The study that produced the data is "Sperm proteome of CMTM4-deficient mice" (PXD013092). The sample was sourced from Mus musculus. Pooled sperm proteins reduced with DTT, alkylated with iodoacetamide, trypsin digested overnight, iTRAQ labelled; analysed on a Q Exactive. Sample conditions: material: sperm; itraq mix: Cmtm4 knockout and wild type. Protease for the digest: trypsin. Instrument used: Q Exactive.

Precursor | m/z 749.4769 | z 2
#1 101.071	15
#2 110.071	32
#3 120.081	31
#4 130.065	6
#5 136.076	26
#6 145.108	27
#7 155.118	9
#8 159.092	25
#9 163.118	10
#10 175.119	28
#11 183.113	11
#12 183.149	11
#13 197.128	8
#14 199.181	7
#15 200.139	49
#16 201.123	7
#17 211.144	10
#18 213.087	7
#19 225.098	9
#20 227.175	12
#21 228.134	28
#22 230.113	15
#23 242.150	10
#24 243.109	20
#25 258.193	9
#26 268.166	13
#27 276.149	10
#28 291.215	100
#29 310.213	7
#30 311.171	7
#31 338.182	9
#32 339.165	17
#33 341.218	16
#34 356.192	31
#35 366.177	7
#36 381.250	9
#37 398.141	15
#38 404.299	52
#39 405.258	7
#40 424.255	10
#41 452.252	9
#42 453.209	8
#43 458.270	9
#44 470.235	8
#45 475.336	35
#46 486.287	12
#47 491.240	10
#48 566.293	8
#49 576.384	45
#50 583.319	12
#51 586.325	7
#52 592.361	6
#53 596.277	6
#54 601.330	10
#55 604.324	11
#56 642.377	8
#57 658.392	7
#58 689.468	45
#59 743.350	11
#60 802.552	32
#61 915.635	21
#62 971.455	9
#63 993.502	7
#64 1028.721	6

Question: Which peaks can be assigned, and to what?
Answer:
y1: 291.215
y2: 404.299
y3: 475.336
y4: 576.384
y5: 689.468
y6: 802.552
y7: 915.635
y8: 1028.721
b2: 228.134
b3: 356.192
b4: 470.235
b5: 583.319
b3-H2O: 338.182
b3-NH3: 339.165
b4-NH3: 453.209
b5-NH3: 566.293
a2: 200.139
internal LL-CO: 199.181
internal LL: 227.175
internal LQ: 242.150
internal QN: 243.109
internal NLL: 341.218
immonium Q: 101.071
whole tag: 145.108

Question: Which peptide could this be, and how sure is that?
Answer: NLQNLLILTAIK(+144.10), 99%

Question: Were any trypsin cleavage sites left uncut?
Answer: No missed cleavages.